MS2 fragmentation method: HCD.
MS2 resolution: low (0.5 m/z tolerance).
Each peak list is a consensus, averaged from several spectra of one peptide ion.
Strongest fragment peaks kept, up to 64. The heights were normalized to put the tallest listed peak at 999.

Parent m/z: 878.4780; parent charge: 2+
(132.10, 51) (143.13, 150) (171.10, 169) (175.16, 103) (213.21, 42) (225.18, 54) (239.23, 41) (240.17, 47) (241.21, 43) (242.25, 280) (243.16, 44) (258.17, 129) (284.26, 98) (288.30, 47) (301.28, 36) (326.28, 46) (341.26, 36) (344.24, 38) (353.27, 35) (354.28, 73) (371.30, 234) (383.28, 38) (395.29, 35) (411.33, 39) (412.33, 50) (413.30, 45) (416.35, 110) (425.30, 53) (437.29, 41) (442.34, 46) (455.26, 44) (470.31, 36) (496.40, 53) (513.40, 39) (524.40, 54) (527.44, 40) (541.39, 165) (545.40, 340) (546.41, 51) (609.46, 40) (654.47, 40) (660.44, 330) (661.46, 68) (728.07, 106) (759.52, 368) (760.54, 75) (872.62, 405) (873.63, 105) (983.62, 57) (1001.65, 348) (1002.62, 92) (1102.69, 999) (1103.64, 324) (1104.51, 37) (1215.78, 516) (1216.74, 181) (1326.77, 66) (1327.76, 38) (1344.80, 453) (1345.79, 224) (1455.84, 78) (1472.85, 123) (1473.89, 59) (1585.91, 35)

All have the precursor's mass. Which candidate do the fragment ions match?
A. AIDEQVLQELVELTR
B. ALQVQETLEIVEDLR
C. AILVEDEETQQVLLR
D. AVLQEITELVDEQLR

D.

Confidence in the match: near certain, 99%
Annotated peaks:
a_2: 143.13
b_2: 171.10
y_1: 175.16
b_3: 284.26
y_2: 288.30
b_4-17: 395.29
b_4: 412.33
y_3: 416.35
a_5: 513.40
b_5-17: 524.40
y_4-18: 527.44
b_5: 541.39
y_4: 545.40
y_4 iso1: 546.41
b_6: 654.47
y_5: 660.44
y_5 iso1: 661.46
y_12-18^2: 728.07
y_6: 759.52
y_6 iso1: 760.54
y_7: 872.62
y_7 iso1: 873.63
y_8-18: 983.62
y_8: 1001.65
y_8 iso1: 1002.62
y_9: 1102.69
y_9 iso1: 1103.64
y_10: 1215.78
y_10 iso1: 1216.74
y_11-18: 1326.77
y_11: 1344.80
y_11 iso1: 1345.79
y_12-17: 1455.84
y_12: 1472.85
y_12 iso1: 1473.89
y_13: 1585.91